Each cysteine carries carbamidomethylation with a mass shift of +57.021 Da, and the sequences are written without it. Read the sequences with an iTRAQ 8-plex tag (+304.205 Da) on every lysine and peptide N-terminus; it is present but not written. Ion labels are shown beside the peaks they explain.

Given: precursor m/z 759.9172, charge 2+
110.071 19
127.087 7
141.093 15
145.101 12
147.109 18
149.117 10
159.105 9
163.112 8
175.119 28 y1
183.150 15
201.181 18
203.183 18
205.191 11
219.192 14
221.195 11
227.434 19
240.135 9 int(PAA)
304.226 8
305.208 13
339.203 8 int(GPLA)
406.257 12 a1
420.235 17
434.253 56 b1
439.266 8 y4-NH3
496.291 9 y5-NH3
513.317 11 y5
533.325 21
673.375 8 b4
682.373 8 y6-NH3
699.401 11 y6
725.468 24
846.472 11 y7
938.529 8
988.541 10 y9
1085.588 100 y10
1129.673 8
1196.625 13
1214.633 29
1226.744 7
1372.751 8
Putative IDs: {"EPAAFWGPLAR": "confident, 99%"}
Error: -6.5 ppm
Intensity explained: 45%
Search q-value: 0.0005
Species: Capra hircus
Neutral mass: 1517.820 Da
Stretches of unproven order: G7-A10

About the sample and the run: The specimen is from Capra hircus. The sample: strain: Anhui white goat; material: ovary; itraq mix: prepubertal and pubertal ovaries. Protease for the digest: trypsin. The instrument was Q Exactive HF.